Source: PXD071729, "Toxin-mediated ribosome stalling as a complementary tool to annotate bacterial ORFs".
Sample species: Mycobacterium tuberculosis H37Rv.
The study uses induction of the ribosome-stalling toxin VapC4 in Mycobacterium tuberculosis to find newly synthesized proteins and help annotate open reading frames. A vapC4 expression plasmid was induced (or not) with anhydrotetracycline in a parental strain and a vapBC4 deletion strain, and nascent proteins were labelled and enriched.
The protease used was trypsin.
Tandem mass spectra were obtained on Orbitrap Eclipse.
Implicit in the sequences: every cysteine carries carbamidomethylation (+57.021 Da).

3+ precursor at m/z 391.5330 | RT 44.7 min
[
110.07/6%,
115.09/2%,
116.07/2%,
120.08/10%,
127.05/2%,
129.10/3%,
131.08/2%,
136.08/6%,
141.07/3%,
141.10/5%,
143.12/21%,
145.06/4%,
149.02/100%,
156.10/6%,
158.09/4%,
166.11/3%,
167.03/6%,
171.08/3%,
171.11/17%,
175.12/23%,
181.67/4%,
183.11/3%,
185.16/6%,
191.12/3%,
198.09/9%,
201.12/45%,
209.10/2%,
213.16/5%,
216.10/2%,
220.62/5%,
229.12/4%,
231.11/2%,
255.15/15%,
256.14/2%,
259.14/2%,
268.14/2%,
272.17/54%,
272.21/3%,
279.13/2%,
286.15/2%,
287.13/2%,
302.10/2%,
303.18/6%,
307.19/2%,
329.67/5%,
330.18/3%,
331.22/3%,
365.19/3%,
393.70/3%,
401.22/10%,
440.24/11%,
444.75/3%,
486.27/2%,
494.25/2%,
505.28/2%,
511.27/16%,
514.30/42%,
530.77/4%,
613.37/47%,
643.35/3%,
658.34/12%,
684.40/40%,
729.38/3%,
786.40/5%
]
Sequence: DIASGAFAHQR - 0.99
Molecular formula: C50H77N17O16 | Calculated mass: 1171.5734 Da | Matched intensity: 28% | Bonds covered: 8 of 10 | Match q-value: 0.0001 | Protein match: Peptide synthetase MbtE (Peptide synthase) (mbtE, I6Y0L1) | Residues: 295-305 | Species: Mycobacterium tuberculosis | Stretches of unproven order: D1-I2, A3-S4
Interpreted peaks: 201.12 a2, 175.12 y1, 511.27 y4, 658.34 y5, 440.24 y3, 120.08 F immonium, 198.09 internal ASG-H2O, 303.18 y2, 110.07 H immonium, 329.67 y5(2+), 786.40 y7, 220.62 y3(2+), 158.09 y1-NH3, 229.12 b2, 729.38 y6, 393.70 y7(2+), 365.19 y6(2+), 216.10 internal ASG, 494.25 y4-NH3, 256.14 y4(2+), 286.15 y2-NH3, 287.13 internal ASGA
Probable second peptide in the scan: VAVLEPR/2 at m/z 392.24, with 171.11 b2, 272.17 y2, 401.22 y3, 514.30 y4, 613.37 y5, 684.40 y6